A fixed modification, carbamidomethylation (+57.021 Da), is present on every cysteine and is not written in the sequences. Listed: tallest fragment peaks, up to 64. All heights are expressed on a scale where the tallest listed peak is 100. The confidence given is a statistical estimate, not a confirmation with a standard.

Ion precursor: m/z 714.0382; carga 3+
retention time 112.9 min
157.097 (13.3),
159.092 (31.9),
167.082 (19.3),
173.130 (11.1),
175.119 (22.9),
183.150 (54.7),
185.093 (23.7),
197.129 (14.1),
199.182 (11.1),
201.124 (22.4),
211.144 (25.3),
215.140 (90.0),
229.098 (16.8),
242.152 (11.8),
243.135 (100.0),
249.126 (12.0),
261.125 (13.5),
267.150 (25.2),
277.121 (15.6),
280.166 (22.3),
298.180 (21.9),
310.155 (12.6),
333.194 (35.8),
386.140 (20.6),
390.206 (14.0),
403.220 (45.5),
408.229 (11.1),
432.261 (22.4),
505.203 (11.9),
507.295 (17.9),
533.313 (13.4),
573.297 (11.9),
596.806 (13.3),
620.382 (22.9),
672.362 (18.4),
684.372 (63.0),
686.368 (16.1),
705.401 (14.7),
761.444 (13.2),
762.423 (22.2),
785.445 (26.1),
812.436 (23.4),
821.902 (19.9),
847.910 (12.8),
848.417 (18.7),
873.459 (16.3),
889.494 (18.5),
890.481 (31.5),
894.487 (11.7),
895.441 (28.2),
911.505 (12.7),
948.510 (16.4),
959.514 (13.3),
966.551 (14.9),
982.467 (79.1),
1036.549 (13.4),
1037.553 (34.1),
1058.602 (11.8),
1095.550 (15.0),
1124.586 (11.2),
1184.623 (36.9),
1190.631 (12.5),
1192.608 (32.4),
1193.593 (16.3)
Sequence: VGVSSEILYPISGGSFDWVK (fairly confident)
Mods: none | Chemical formula: C100H150N22O30 | Precursor mass error: +1.8 ppm | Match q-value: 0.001 | Species: Bombyx mori | Measured neutral mass: 2139.093 Da | Order not fixed by the main ion series: V1-G2, V3-I7, G13-D17, W18-K20
Marked peaks: y3 at 432.261; y8 at 895.441; y9 at 982.467; y10 at 1095.550; y11 at 1192.608; y11^2 at 596.806; b2 at 157.097; b7 at 672.362; b8 at 785.445; b9 at 948.510; immonium W at 159.092

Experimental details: Sample species: Bombyx mori. Sample details: material: whole animal; time: pupa, day 3 post-pupation; stage: pupa. enzyme=trypsin. How were the spectra acquired? On Orbitrap Exploris 480, using HCD.